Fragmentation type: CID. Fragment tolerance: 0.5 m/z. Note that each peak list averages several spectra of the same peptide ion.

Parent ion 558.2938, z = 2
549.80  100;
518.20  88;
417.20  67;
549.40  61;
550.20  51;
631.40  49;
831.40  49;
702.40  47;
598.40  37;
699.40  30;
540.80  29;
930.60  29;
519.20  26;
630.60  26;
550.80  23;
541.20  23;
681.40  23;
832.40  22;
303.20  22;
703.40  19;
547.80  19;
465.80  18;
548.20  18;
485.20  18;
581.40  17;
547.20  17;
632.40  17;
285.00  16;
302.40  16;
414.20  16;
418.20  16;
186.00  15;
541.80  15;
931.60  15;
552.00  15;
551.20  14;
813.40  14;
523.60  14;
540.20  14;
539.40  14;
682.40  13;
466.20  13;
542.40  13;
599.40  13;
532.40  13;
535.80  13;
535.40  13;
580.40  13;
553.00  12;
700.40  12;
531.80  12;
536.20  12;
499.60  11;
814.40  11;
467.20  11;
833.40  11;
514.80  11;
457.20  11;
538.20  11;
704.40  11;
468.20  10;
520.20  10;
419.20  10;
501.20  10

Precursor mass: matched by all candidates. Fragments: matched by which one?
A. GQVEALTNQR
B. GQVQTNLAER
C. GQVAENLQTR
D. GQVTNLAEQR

Option A.

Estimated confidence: 0.99
Interpreted peaks: b2 (186.00); y2 (303.20); b4 (414.20); y3 (417.20); y3 isotope (418.20); y8^2+ (465.80); b5 (485.20); y4 (518.20); y4 isotope (519.20); precursor-H2O^2+ (549.40); b6-H2O (580.40); b6 (598.40); b6 isotope (599.40); y5 (631.40); y5 isotope (632.40); b7-H2O (681.40); b7 (699.40); b7 isotope (700.40); y6 (702.40); y6 isotope (703.40); b8 (813.40); y7 (831.40); y7 isotope (832.40); y8 (930.60); y8 isotope (931.60)